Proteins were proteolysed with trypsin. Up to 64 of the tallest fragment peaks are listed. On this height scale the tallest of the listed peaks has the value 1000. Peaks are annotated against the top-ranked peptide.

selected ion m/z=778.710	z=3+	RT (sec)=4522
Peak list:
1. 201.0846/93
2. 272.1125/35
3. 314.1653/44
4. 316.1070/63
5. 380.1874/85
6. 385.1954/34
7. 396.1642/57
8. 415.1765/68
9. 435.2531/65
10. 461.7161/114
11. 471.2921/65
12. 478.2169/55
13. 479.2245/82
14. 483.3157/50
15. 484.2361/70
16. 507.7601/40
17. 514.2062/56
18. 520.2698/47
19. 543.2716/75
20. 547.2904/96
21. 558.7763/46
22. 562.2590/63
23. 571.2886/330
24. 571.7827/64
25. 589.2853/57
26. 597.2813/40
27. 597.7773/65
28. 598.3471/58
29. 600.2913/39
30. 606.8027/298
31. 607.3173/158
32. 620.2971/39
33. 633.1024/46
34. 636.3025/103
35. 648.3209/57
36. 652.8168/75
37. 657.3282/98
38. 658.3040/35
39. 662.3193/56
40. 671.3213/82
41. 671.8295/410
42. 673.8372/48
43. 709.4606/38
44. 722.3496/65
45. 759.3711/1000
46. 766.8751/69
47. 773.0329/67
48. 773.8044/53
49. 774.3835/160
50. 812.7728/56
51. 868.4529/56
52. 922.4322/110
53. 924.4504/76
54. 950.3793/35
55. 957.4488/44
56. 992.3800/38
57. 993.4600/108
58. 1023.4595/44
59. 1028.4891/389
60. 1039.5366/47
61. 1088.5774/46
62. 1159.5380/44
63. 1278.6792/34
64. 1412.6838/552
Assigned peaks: 547.2904 is y4+; 662.3193 is y5+; 759.3711 is y6+; 380.1874 is y6++; 922.4322 is y7+; 461.7161 is y7++; 993.4600 is y8+; 597.2813 is y10++; 201.0846 is b2+; 316.1070 is b3+; 415.1765 is b4+; 543.2716 is b5+; 600.2913 is b6+; 957.4488 is b9+; 479.2245 is b9++; 1028.4891 is b10+; 571.2886 is b11++; 606.8027 is b12++; 671.3213 is b13++; 1412.6838 is b14+; 773.0329 is parent-NH3+++; 314.1653 is internal-LAE
Rank 1: AEDVKGIEDALAEAYPDWSVR
Reliability: secure
Molecular formula: C103H156N26O36; Monoisotopic mass: 2333.1176 Da; Bond coverage: 14 of 20; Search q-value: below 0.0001; Neutral mass: 2333.108 Da